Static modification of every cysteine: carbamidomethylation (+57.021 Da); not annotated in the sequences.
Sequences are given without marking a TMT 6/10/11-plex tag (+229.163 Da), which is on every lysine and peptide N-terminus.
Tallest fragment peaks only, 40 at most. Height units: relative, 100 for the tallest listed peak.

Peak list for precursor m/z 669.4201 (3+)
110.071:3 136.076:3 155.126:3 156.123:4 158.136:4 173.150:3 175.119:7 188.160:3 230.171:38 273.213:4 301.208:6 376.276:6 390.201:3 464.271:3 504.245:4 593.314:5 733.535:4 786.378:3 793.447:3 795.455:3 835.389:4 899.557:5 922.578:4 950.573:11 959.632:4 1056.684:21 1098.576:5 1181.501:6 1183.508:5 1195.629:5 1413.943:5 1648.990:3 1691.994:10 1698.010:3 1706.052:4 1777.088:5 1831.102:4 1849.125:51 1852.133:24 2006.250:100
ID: AYEKPPEKK [99%]
PTMs: only the fixed ones
Cleavages seen: 7 of 8
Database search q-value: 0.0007
Organism: Homo sapiens
Neutral mass: 2005.238 Da
Peak annotations:
* 376.276 = y1
* 733.535 = y2
* 959.632 = y4
* 1056.684 = y5
* 1413.943 = y6
* 1706.052 = y8
* 301.208 = b1
* 464.271 = b2
* 593.314 = b3
* 950.573 = b4
* 273.213 = a1
* 922.578 = a4
* 2006.250 = prec
* 136.076 = imm. Y
* 230.171 = cleaved tag

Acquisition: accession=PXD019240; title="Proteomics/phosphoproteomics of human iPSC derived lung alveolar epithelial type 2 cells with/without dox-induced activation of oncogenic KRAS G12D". Source organism: Homo sapiens. Proteins were proteolysed with trypsin. The peptides were measured on Q Exactive HF-X. The peak lists were processed by MaxQuant, which moves fragments of known charge to their 1+ m/z.